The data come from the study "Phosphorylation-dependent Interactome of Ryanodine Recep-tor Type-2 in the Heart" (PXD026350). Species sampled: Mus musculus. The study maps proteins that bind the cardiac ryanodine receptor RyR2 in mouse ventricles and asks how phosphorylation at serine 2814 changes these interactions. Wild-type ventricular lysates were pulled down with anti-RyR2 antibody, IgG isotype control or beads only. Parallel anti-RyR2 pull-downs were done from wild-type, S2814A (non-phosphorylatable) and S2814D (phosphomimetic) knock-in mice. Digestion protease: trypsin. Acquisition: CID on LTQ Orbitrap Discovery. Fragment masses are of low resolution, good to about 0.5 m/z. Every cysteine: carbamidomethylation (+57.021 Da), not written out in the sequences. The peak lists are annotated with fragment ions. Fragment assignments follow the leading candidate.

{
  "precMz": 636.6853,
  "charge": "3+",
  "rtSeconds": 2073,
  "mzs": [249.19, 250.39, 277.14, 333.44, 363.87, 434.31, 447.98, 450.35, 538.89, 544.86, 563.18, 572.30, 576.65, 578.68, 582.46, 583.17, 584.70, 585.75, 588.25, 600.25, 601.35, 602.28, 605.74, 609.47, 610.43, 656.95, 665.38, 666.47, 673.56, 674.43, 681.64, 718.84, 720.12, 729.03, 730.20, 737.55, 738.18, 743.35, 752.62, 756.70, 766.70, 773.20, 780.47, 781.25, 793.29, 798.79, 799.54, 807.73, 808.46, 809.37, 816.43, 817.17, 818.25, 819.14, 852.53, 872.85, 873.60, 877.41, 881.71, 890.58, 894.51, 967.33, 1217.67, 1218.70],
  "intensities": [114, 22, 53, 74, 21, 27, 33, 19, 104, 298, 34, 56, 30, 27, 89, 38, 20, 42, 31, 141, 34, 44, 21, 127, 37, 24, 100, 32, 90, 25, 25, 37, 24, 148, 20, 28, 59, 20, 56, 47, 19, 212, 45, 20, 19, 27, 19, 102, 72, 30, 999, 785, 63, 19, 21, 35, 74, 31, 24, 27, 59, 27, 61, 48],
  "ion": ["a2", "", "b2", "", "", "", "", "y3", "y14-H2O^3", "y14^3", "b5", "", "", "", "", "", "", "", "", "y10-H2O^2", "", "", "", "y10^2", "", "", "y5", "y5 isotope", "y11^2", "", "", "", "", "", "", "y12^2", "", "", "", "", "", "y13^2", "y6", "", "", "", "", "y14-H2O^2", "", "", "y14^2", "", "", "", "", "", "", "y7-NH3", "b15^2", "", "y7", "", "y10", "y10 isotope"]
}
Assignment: YLSAQKPLLNDSQFRK (prob. 0.99)
Formula: C86H138N24O25
Calculated monoisotopic mass: 1907.0265 Da
Error: +4.0 ppm
Taxon: Mus musculus
Measured neutral mass: 1907.034 Da